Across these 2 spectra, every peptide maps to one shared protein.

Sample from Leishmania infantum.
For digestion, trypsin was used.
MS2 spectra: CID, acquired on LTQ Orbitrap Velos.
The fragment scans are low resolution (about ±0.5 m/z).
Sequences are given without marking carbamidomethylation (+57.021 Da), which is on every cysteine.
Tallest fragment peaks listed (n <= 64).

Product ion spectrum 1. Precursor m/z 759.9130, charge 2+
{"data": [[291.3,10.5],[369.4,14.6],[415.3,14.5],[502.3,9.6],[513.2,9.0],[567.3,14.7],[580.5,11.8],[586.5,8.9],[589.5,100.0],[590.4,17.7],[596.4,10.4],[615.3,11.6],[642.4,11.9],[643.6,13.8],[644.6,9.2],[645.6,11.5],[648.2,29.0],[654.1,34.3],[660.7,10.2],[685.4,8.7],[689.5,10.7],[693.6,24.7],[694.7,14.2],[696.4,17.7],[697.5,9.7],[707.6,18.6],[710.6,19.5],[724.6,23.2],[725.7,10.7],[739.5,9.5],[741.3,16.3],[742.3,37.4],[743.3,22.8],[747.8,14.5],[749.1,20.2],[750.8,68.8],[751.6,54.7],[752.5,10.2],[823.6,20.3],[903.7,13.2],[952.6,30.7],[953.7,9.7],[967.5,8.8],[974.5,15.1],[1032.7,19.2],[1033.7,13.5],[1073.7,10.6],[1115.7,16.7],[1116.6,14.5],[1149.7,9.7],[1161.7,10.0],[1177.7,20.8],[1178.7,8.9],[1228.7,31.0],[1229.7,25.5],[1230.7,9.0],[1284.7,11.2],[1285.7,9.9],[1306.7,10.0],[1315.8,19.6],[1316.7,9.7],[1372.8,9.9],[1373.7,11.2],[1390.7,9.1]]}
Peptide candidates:
* VLEPLRDEYLSGK | almost certain
Fragment assignments:
589.5: y10^2
750.8: p-H2O^2
654.1: y11^2
1228.7: b10
952.6: b8
1229.7: b10+i
1177.7: y10
823.6: b7
1315.8: b11
710.6: y12^2
696.4: y6
1115.7: b9
567.3: y5
1116.6: b9+i
291.3: y3
1306.7: y11
1372.8: b12
697.5: y6+i
1316.7: b11+i
953.7: b8+i
1178.7: y10+i
967.5: y8

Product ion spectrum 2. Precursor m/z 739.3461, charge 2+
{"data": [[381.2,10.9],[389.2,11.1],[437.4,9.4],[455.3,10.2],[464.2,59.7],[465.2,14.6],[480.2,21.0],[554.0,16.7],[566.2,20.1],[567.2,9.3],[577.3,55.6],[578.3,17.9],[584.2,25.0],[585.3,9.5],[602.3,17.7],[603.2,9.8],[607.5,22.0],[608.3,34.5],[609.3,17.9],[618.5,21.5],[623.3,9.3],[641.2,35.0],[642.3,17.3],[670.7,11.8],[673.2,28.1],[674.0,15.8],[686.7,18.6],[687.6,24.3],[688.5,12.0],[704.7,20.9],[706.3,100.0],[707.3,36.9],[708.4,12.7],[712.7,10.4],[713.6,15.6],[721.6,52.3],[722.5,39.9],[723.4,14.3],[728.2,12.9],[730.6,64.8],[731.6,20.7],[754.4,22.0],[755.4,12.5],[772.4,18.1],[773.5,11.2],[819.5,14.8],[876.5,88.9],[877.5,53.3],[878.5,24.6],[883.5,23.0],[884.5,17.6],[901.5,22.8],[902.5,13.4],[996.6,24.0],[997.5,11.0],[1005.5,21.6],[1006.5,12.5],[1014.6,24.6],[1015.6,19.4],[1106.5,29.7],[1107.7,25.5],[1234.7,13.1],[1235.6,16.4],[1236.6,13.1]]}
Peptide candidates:
* EIETEGLELCER | almost certain
Fragment assignments:
706.3: y5
876.5: y7
730.6: p-H2O^2
464.2: y3
577.3: y4
877.5: y7+i
707.3: y5+i
1106.5: y9
1107.7: y9+i
584.2: b5-H2O
1014.6: b9
883.5: b8-H2O
901.5: b8
754.4: b7-H2O
1005.5: y8
618.5: y10^2
1015.6: b9+i
772.4: b7
578.3: y4+i
602.3: b5
554.0: y9^2
1235.6: y10
819.5: y6
465.2: y3+i
902.5: b8+i
1236.6: y10+i
755.4: b7-H2O+i
1006.5: y8+i
773.5: b7+i
455.3: b4-H2O
585.3: b5-H2O+i

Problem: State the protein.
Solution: Cullin-like_protein-like_protein (LINF_240029100, A0A6L0XQK8).

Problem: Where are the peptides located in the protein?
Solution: EIETEGLELCER (313-324), VLEPLRDEYLSGK (535-547).

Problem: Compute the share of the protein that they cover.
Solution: They cover 25 of 744 residues (3%).